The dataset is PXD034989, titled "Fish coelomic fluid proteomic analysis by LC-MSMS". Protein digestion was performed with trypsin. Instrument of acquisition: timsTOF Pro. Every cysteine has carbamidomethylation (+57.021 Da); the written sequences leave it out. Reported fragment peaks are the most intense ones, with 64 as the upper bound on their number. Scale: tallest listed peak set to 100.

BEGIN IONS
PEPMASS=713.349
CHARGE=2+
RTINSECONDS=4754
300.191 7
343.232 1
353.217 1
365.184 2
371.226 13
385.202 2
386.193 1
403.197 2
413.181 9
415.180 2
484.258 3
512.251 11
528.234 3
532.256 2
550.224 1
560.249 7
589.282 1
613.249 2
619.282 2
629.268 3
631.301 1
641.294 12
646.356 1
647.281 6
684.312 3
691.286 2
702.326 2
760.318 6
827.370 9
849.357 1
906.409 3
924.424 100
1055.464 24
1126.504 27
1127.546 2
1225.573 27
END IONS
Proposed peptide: TVVAMPWEFSMK (confidence 0.99)
Chemical formula: C66H100N14O17S2; Bonds covered: 8 of 11; Protein match: Vitellogenin 3, phosvitinless (vtg3, A0A673ZBG1); Residues: 874-885; Measured neutral mass: 1424.683 Da
Fragment annotation: 365.184 -> y3 +SMK; 512.251 -> y4 +F; 641.294 -> y5 +E; 827.370 -> y6 +W; 924.424 -> y7 +P; 1055.464 -> y8 +M; 528.234 -> y8++; 1126.504 -> y9 +A; 1225.573 -> y10 +V; 300.191 -> b3 +TVV; 371.226 -> b4 +A; 906.409 -> y7-H2O; 353.217 -> b4-H2O; 484.258 -> b5-H2O; 343.232 -> a4; 413.181 -> int. PWE; 415.180 -> int. MPW; 550.224 -> int. WEFS; 560.249 -> int. PWEF; 647.281 -> int. PWEFS